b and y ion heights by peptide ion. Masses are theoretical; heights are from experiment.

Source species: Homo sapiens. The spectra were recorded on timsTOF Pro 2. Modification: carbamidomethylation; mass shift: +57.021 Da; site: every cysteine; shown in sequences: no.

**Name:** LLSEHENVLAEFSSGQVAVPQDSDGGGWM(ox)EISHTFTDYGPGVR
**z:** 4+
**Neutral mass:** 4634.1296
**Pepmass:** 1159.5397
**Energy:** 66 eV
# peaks
227.175/10[b2] 274.187/8[y2] 428.262/9[y4] 461.735/30[b8^2] 485.283/47[y5] 518.277/9[b9^2] 553.796/21[b10^2] 580.309/17[b5] 618.317/31[b11^2] 625.302/14[y11^2]
648.346/100[y6] 668.818/22[y12^2] 691.851/15[b12^2] 709.352/17[b6] 725.360/11[y13^2] 735.367/12[b13^2] 763.373/13[y7] 778.883/8[b14^2] 789.881/11[y14^2] 807.394/11[b15^2]
823.394/40[b7] 863.399/1[y15^2] 864.421/13[y8] 871.423/26[b16^2] 920.957/41[b17^2] 922.463/64[b8] 956.438/18[y16^2] 956.476/33[b18^2] 1006.010/38[b19^2] 1011.489/13[y9]
1013.460/6[y18^2] 1035.547/41[b9] 1041.971/9[y19^2] 1099.484/9[y20^2] 1106.584/28[b10] 1112.537/10[y10] 1143.000/12[y21^2] 1200.514/6[y22^2] 1235.627/18[b11] 1249.596/5[y11]
1264.543/10[y23^2] 1277.109/12[b24^2] 1305.620/8[b25^2] 1313.069/39[y24^2] 1336.628/10[y12] 1362.603/7[y25^2] 1362.641/12[b27^2] 1382.695/10[b12] 1398.122/8[y26^2] 1447.656/12[y27^2]
1449.712/5[y13] 1455.681/4[b28^2] 1469.727/8[b13] 1511.685/7[y28^2] 1540.196/11[y29^2] 1556.759/3[b14] 1578.755/2[y14] 1613.781/7[b15] 1627.228/8[y31^2] 1700.762/3[y32^2]
1725.790/3[y15] 1741.839/10[b16] 1840.908/1[b17] 1911.945/2[b18] 1968.891/3[y17]
END

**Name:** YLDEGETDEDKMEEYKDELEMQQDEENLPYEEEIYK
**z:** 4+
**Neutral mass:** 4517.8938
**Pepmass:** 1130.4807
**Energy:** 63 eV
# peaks
277.155/27[b2] 310.176/10[y2] 392.182/28[b3] 423.260/19[y3] 521.224/14[b4] 535.756/31[y8^2] 552.303/15[y4] 578.246/14[b5] 592.298/33[y9^2] 648.267/26[b11^2]
649.319/18[y10^2] 681.345/18[y5] 707.288/32[b6] 713.840/23[y11^2] 778.362/12[y12^2] 808.336/7[b7] 810.388/20[y6] 842.830/22[b14^2] 923.363/12[b8] 924.362/7[b15^2]
973.451/32[y7] 988.409/6[b16^2] 1029.454/3[y16^2] 1045.923/24[b17^2] 1052.406/10[b9] 1070.504/100[y8] 1110.444/39[b18^2] 1166.986/17[b19^2] 1167.432/13[b10] 1183.588/27[y9]
1231.507/15[b20^2] 1297.028/12[b21^2] 1297.631/13[y10] 1361.057/16[b22^2] 1425.086/7[b23^2] 1426.568/21[b12] 1426.674/20[y11] 1482.600/3[b24^2] 1547.121/29[b25^2] 1555.610/15[b13]
1555.716/6[y12] 1668.664/26[b27^2] 1670.743/13[y13] 1684.653/7[b14] 1725.206/6[b28^2] 1798.802/3[y14] 1926.860/3[y15]
END

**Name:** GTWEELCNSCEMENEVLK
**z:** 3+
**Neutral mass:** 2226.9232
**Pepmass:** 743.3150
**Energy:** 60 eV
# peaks
260.197/38[y2] 345.156/39[b3] 359.265/30[y3] 431.721/33[y7^2] 474.198/28[b4] 488.308/26[y4] 576.257/38[y9^2] 602.351/61[y5] 603.241/33[b5] 716.325/32[b6]
731.393/100[y6] 862.434/83[y7] 876.356/23[b7] 990.399/4[b8] 991.477/63[y8] 1077.431/19[b9] 1151.507/82[y9] 1237.461/11[b10] 1238.539/15[y10] 1352.582/27[y11]
1512.613/6[y12] 1625.697/22[y13] 1869.672/10[b15]
END

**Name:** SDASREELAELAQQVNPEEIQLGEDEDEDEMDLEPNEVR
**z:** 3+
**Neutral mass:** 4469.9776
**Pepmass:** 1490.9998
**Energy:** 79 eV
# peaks
274.187/25[y2] 372.188/41[y6^2] 403.230/29[y3] 517.273/32[y4] 544.746/27[b10^2] 601.288/29[b11^2] 614.326/100[y5] 636.807/46[b12^2] 646.279/15[b6] 700.836/30[b13^2]
743.368/43[y6] 764.866/37[b14^2] 775.322/26[b7] 814.400/12[b15^2] 856.452/9[y7] 888.406/35[b8] 959.443/28[b9] 971.479/11[y8] 982.389/36[y16^2] 1067.442/29[y18^2]
1088.485/24[b10] 1102.520/17[y9] 1201.570/26[b11] 1231.562/5[y10] 1272.607/33[b12] 1346.589/19[y11] 1365.582/22[y23^2] 1376.649/22[b25^2] 1400.665/21[b13] 1422.604/23[y24^2]
1472.138/18[y25^2] 1528.724/15[b14] 1627.792/29[b15] 1635.715/24[y28^2] 1741.835/12[b16] 1756.778/10[y30^2] 1929.337/10[b34^2]
END

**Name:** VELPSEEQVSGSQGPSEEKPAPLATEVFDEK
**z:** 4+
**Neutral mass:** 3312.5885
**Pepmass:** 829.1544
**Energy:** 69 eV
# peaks
229.118/100[b2] 276.155/61[y2] 342.202/34[b3] 383.685/23[y6^2] 391.182/40[y3] 434.208/13[y7^2] 439.255/24[b4] 526.269/16[y9^2] 526.287/22[b5] 538.251/64[y4]
574.795/25[y10^2] 610.314/9[y11^2] 637.319/47[y5] 655.330/43[b6] 658.840/17[y12^2] 722.888/33[y13^2] 766.362/35[y6] 784.372/28[b7] 787.409/10[y14^2] 867.409/30[y7]
895.446/14[y16^2] 912.431/34[b8] 938.447/44[y8] 943.973/36[y17^2] 972.483/31[y18^2] 999.469/12[b19^2] 1011.499/21[b9] 1036.513/18[y19^2] 1051.531/14[y9] 1080.029/18[y20^2]
1083.513/17[b21^2] 1098.531/7[b10] 1108.540/19[y21^2] 1148.583/35[y10] 1152.056/28[y22^2] 1155.553/20[b11] 1201.590/10[y23^2] 1219.620/14[y11] 1242.585/12[b12] 1274.624/14[b25^2]
1316.673/44[y12] 1330.140/16[y25^2] 1388.680/3[b27^2] 1394.662/3[y26^2] 1444.768/6[y13] 1543.246/10[y29^2] 1573.811/12[y14] 1611.750/3[b16] 1702.853/6[y15] 1740.792/13[b17]
1789.885/14[y16] 1886.938/10[y17] 1943.960/6[y18]
END